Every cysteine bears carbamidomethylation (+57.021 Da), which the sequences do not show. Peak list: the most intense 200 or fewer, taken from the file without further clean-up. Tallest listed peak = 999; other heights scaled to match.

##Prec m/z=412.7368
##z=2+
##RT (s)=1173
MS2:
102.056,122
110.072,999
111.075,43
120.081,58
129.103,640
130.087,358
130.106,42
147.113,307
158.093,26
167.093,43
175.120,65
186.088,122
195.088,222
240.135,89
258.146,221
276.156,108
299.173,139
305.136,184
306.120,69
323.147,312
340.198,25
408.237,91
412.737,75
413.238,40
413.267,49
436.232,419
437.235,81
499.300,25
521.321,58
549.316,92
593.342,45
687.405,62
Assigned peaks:
147.113 → y1
276.156 → y2
687.405 → y6
195.088 → b2
323.147 → b3
436.232 → b4
549.316 → b5
129.103 → y1-H2O
130.087 → y1-NH3
258.146 → y2-H2O
305.136 → b3-H2O
306.120 → b3-NH3
167.093 → a2
408.237 → a4
521.321 → a5
412.737 → precursor++
158.093 → internal-GQ-CO
186.088 → internal-GQ
299.173 → internal-GQL
102.056 → imm(E)
110.072 → imm(H)
111.075 → imm(H) isotope
130.106 → y1-H2O isotope
413.238 → precursor++ isotope
437.235 → b4 isotope
Top candidate: HGQLIEK (secure, 98%)
Mods: none | Formula: C36H61N11O11 | Calculated monoisotopic mass: 823.4552 Da | Cleavages seen: 6 of 6 | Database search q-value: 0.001 | Specificity: one end was not made by the enzyme

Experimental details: Species: Equus caballus. Sample conditions: material: synovial fluid; extract: ProteoMiner depleted. For digestion, trypsin was used. What were the spectra measured on? Q Exactive.